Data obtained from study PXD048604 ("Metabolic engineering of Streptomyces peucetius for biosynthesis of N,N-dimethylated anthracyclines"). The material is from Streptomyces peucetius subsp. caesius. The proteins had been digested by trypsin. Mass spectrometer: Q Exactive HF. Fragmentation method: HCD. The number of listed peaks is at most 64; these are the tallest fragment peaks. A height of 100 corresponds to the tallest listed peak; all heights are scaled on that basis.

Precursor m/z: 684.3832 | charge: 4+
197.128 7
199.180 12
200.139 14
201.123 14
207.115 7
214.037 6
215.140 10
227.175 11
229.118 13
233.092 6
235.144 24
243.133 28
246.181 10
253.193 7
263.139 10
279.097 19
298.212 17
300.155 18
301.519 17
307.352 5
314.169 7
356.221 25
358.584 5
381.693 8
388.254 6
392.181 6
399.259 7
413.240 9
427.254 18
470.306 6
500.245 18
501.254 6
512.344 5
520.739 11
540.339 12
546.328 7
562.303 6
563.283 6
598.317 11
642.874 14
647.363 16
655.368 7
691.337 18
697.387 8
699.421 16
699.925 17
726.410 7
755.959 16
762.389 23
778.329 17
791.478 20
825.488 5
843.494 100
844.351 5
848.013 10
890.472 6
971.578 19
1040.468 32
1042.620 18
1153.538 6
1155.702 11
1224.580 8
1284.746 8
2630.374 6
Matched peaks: {"246.181": "y2", "388.254": "y4", "546.328": "y6", "647.363": "y7", "843.494": "y9", "971.578": "y10", "1042.620": "y11", "1155.702": "y12", "1284.746": "y13", "642.874": "y13²⁺", "699.421": "y14²⁺", "755.959": "y15²⁺", "791.478": "y16²⁺", "848.013": "y17²⁺", "263.139": "b2", "562.303": "b5", "691.337": "b6", "762.389": "b7", "381.693": "b7²⁺", "1040.468": "b9", "520.739": "b9²⁺", "1153.538": "b10", "1224.580": "b11", "825.488": "y9-H2O", "413.240": "y9-H2O²⁺", "235.144": "a2", "197.128": "internal PV", "199.180": "internal LL-CO", "200.139": "internal AK", "201.123": "internal VT", "215.140": "internal LE-CO", "227.175": "internal LL", "229.118": "internal DL", "243.133": "internal LE", "279.097": "internal YD", "298.212": "internal LAL", "300.155": "internal DLA", "314.169": "internal ELA", "392.181": "internal YDL", "427.254": "internal ALLE", "699.925": "y14²⁺+i"}
Best candidate: YVKGNEAYDLALLELAKPVTGTAAVK, near certain
Modifications: none | Elemental formula: C125H204N30O38 | Error: +3.1 ppm | Backbone bonds with an ion: 17 of 25 | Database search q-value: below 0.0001 | Order not fixed by the main ion series: Y1-V2, K3-N5, Y8-D9, P18-V19, G21-T22, V25-K26